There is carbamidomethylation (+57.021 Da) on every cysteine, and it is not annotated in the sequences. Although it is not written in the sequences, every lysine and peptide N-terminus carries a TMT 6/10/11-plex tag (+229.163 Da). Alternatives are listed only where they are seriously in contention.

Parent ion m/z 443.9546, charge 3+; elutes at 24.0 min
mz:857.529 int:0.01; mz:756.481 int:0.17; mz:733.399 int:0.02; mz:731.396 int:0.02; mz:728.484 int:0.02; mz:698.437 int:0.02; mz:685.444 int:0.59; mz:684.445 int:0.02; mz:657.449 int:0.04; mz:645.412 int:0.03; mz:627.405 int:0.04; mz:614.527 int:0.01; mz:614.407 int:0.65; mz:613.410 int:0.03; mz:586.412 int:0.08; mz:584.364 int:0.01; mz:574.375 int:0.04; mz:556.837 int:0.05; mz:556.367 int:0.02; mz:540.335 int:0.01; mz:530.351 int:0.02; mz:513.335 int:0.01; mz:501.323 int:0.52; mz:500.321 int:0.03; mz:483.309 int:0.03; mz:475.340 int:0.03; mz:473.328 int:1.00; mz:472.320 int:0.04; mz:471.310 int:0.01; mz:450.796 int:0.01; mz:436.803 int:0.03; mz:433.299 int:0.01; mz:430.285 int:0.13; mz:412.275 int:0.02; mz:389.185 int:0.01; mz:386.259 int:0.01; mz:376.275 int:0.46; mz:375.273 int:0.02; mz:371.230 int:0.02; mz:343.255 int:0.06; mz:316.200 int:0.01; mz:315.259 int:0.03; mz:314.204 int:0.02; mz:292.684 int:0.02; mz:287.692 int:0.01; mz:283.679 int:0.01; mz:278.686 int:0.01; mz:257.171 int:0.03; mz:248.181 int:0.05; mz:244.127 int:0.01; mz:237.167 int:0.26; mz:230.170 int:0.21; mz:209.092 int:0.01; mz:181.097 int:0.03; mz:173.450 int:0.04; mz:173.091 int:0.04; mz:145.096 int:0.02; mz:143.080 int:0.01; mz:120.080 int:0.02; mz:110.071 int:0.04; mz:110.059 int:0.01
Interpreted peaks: 376.275 (y1), 473.328 (y2), 237.167 (y2^2), 574.375 (y3), 287.692 (y3^2), 645.412 (y4), 343.255 (b1), 430.285 (b2), 501.323 (b3), 614.407 (b4), 685.444 (b5), 756.481 (b6), 857.529 (b7), 556.367 (y3-H2O), 278.686 (y3-H2O^2), 627.405 (y4-H2O), 314.204 (y4-H2O^2), 698.437 (y5-H2O), 412.275 (b2-H2O), 483.309 (b3-H2O), 315.259 (a1), 586.412 (a4), 657.449 (a5), 728.484 (a6), 143.080 (AA internal), 145.096 (AT-CO internal), 173.091 (AT internal), 244.127 (AAT internal), 230.170 (intact tag)
Best match: LSALAATPK
Est. probability: 99%
Close rivals: nothing close
Modified residues: only the fixed ones | Mass error: -1.0 ppm | Explained intensity: 86% | Bond coverage: 8 of 8 | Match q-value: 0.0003

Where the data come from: In terms of species, the sample is from Arabidopsis thaliana. Experimental condition: material: seedling. The proteins underwent trypsin digestion. The measurements used Q Exactive as the mass spectrometer and HCD for fragmentation.